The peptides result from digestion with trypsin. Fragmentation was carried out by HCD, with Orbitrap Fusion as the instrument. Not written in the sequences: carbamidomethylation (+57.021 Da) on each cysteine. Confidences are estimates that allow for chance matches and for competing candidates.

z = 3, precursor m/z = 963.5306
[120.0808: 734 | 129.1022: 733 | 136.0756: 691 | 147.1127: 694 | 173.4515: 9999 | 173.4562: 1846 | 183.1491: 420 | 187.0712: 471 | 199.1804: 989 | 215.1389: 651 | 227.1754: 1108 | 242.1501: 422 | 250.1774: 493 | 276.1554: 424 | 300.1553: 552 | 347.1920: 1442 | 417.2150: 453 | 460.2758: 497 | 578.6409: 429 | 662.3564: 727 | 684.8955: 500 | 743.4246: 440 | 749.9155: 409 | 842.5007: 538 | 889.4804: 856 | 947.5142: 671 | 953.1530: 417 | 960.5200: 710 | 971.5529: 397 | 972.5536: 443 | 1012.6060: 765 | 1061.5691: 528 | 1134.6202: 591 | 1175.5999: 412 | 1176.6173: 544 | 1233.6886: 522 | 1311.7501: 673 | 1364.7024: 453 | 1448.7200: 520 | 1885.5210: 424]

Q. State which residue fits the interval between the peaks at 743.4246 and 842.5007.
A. A gap of 99.0761 fits valine (V), residue mass 99.0684.

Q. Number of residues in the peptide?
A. Residue count: 28.

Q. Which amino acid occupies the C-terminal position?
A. K, lysine.

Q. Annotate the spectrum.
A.
- y1-H2O, 129.10
- y1, 147.11
- a2, 199.18
- b2, 227.18
- y2, 276.16
- internal-IGE, 300.16
- y3, 347.19
- y4, 460.28
- y6, 662.36
- b7, 743.42
- b8, 842.50
- y8, 889.48
- y9, 960.52
- b10, 1012.61
- y10, 1061.57
- y11, 1175.60
- b13, 1311.75

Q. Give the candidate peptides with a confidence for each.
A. LISSDKVVGIIGELTSTNTAQVMAIAEK
Assignment confidence: 0.99

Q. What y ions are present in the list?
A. y1, y2, y3, y4, y6, y8, y9, y10 and y11.

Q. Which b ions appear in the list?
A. b2, b7, b8, b10 and b13.

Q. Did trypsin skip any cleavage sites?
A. No cut occurred after K6, so the count is 1.

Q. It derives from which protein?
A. Amino acid ABC transporter, amino acid-binding protein LivJ/LivK-like (SMUL_0639, A0AA86AKH8, Sulfurospirillum multivorans), residues 83 to 110.